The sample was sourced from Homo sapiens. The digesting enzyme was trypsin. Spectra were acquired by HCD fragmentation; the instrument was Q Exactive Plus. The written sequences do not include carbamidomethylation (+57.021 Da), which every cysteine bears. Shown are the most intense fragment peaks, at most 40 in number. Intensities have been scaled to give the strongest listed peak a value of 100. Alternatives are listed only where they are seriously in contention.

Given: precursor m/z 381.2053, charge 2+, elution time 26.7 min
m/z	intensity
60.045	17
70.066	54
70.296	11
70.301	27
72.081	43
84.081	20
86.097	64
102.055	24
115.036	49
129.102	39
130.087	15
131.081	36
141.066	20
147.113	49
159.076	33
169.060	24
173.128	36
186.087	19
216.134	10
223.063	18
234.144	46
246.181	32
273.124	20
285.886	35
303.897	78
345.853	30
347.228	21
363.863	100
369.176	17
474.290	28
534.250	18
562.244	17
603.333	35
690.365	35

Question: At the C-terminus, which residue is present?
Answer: K, lysine.

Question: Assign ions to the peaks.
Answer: y1 +K (147.113); y2 +V (246.181); y4 +VE (474.290); y5 +E (603.333); y6 +S (690.365); b2 +AS (159.076); y1-H2O (129.102); y1-NH3 (130.087); b2-H2O (141.066); b4-H2O (369.176); a2 (131.081); immonium S (60.045); immonium V (72.081); immonium K-NH3 (84.081); immonium E (102.055)

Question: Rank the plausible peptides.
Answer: ASEVEVK (0.99)

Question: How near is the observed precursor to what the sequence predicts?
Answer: The deviation from the calculated m/z of 381.2056 is -0.8 ppm.